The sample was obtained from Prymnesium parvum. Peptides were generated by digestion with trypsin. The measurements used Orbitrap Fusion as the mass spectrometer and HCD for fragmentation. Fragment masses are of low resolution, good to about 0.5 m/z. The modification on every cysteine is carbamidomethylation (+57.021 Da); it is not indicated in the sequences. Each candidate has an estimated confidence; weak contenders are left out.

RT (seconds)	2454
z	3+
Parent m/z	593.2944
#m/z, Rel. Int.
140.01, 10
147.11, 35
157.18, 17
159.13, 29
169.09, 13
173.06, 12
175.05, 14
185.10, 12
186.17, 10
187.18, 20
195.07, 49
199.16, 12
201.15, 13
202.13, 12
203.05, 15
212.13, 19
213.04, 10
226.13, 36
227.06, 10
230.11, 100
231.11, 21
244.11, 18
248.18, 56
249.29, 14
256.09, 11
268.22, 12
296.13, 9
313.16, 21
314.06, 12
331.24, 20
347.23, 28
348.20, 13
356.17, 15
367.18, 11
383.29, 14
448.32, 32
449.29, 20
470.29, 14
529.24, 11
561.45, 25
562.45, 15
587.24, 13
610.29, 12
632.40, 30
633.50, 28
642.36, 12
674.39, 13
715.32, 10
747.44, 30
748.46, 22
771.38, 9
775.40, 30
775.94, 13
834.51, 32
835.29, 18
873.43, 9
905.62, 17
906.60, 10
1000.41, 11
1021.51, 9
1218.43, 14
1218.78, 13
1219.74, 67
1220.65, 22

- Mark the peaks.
  y1 (147.11), y2 (248.18), y3 (347.23), y4 (448.32), y6 (632.40), y7 (747.44), y8 (834.51), y9 (905.62), y12 (1218.78), y12^2+ (610.29), b2 (230.11), b8 (873.43), b2-H2O (212.13), y5 or y11^2+ (561.45), y9 isotope (906.60)

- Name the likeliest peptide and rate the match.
  TQSDKPTDASDALTVTK
Confidence: 99%
Other possibilities: none

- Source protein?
  Nucleosome assembly protein (AB1Y20_002231, A0AB34JB57), residues 242 to 258.

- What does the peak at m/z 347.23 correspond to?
  The peak at m/z 347.23 belongs to y3, i.e. the last 3 residues (VTK), charge 1+.

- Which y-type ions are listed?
  y1, y2, y3, y4, y6, y7, y8, y9 and y12.

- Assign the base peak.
  For m/z 230.11, the assignment is b2: the first 2 residues (TQ), charge 1+.